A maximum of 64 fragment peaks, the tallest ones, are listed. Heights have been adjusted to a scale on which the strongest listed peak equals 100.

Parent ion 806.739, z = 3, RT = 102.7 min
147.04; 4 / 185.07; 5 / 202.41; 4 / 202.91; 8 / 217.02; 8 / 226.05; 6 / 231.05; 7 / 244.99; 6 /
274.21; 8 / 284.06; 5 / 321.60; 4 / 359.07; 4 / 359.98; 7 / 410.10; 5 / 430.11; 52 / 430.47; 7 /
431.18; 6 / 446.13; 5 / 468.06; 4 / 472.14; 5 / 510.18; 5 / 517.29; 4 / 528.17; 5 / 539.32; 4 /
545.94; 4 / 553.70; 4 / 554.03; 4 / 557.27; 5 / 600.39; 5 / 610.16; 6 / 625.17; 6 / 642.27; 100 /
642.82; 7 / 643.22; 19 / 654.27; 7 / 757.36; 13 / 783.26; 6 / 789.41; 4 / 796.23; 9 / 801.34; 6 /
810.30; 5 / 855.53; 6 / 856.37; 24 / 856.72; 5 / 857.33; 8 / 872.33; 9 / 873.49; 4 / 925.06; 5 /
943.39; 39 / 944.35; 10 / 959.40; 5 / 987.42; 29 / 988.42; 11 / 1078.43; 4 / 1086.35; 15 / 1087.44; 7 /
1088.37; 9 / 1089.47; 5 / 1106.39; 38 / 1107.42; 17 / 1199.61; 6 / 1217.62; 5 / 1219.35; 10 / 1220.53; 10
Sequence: FPQALEDAAYILVMVDPDAPSR
How sure: 99%
Chemical formula: C109H168N26O34S | Calculated mass: 2417.1937 Da | Intensity explained: 64% | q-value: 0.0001 | Residues whose order the peaks leave open: F1-L5, E6-D7, P17-D18, P20-R22
Peak identities:
359.07 → y3
430.11 → y4
642.27 → y6
757.36 → y7
856.37 → y8
987.42 → y9
1086.35 → y10
1199.61 → y11
600.39 → y11²⁺
557.27 → b5
801.34 → b7
872.33 → b8
943.39 → b9
1106.39 → b10
1219.35 → b11
528.17 → y5-NH3
539.32 → b5-H2O
783.26 → b7-H2O
1088.37 → b10-H2O
217.02 → a2
873.49 → b8 iso1
944.35 → b9 iso1
988.42 → y9 iso1
1107.42 → b10 iso1

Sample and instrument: Digestion of the proteins employed trypsin. How were the ions fragmented? By HCD. Fragment m/z values are accurate only to about 0.5.